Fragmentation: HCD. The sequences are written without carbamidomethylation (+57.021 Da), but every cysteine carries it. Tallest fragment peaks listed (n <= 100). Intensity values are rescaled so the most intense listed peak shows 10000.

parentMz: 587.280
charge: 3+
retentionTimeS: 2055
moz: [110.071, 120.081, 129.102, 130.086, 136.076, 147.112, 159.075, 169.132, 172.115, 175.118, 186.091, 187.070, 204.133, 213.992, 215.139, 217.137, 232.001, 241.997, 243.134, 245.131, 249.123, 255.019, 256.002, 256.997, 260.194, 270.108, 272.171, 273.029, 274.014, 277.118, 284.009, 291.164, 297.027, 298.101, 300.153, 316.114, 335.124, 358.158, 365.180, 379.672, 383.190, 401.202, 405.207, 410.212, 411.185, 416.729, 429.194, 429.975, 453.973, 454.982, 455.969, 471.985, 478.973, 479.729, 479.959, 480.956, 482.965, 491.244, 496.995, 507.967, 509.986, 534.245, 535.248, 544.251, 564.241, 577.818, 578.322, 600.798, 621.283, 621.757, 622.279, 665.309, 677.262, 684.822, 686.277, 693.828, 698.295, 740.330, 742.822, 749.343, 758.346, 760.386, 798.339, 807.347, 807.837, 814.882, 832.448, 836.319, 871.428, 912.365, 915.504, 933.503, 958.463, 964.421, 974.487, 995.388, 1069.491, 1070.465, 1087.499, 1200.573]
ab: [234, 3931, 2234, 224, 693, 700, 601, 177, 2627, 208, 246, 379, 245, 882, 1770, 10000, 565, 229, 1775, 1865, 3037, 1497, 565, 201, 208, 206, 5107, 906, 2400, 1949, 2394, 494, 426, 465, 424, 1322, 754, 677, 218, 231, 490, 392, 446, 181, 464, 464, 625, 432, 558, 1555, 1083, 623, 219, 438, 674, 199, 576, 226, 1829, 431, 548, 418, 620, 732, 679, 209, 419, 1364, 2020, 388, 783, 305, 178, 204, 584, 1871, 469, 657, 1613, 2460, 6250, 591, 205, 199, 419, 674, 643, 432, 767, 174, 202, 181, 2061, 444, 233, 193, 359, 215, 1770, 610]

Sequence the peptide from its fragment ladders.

Precursor: m/z 587.280; charge: 3+; neutral mass: 1758.818 Da.

y ions in order from the C-terminus, measured from water plus a proton (19.018):
y1 147.112: +128.094 = K
y2 204.133: +57.021 = G
y3 291.164: +87.031 = S
y4 405.207: +114.043 = N
y5 534.245: +129.038 = E
y6 621.283: +87.038 = S
y7 758.346: +137.063 = H
y8 871.428: +113.082 = L/I
y9 958.463: +87.035 = S
y10 1087.499: +129.036 = E
y11 1200.573: +113.074 = L/I
How far from the last y ion to MH+? 559.25 = unidentified residues

From these steps alone: {559.25}LESLHSENSGK. Mass does not tell L from I, so L stands for either.

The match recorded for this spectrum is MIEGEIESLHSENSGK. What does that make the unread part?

559.25: MIEGE, 559.231 by calculation
Calculated mass 1758.809 Da; observed 1758.818 Da.

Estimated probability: 99%
Ion assignments: imm(H) 110.071, y1-H2O 129.102, y1-NH3 130.086, y1 147.112, y2 204.133, a2 217.137, b2 245.131, y3 291.164, int(EGE-H2O) 298.101, int(IEG) 300.153, int(EGE) 316.114, y7²⁺ 379.672, y4 405.207, int(IEGE) 429.194, y9²⁺ 479.729, y5 534.245, y10-H2O²⁺ 535.248, y10²⁺ 544.251, y11²⁺ 600.798, y6 621.283, y12²⁺ 665.309, y13-H2O²⁺ 684.822, y13²⁺ 693.828, y7-H2O 740.330, y14-H2O²⁺ 749.343, y7 758.346, b15-H2O²⁺ 798.339, b15²⁺ 807.347, y15²⁺ 814.882, y8 871.428, y9 958.463, y10-H2O 1069.491, y10-NH3 1070.465, y10 1087.499, y11 1200.573